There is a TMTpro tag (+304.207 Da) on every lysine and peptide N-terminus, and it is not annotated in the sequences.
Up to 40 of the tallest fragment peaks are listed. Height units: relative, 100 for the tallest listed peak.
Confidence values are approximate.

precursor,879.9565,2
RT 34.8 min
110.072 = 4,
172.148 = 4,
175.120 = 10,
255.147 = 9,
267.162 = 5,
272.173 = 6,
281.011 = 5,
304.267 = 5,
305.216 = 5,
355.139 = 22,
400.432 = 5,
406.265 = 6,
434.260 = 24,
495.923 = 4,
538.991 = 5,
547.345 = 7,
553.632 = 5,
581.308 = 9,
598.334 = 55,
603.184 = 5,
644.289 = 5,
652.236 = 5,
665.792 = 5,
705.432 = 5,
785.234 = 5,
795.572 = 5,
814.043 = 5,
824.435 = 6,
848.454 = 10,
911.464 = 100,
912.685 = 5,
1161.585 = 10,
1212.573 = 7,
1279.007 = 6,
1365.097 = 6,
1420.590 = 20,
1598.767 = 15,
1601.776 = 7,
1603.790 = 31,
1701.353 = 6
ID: ELWDSPEPASAPR [99%]
PTMs: only the fixed ones
Mass error: +4.3 ppm
Share of listed intensity explained: 58%
Source protein: FH1/FH2 domain-containing protein 1 (Fhod1, Q6P9Q4)
Taxon: Mus musculus
Precursor neutral mass: 1757.898 Da
Residues the ladder does not order: W3-D4, P6-E7, P8-A11
Assignments: 175.120 y1, 272.173 y2, 598.334 y6, 824.435 y8, 911.464 y9, 1212.573 y11, 434.260 b1, 547.345 b2, 848.454 b4, 1161.585 b7, 255.147 y2-17, 581.308 y6-17, 406.265 a1, 705.432 a3, 305.216 cleaved tag

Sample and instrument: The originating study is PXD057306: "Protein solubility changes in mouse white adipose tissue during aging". The sample analysed here came from Mus musculus. The study examines how protein solubility (the insoluble proteome) changes in mouse white adipose tissue with aging. Soluble and insoluble tissue fractions were labeled with 18-plex TMT, pooled into one mix, and analyzed as a series of basic pH reverse phase fractions. Sample conditions: run type: fraction series; material: white adipose tissue; fraction: basic pH reverse phase fraction 19. The protein sample was treated with trypsin for digestion. Spectra were recorded on Q Exactive HF using HCD fragmentation.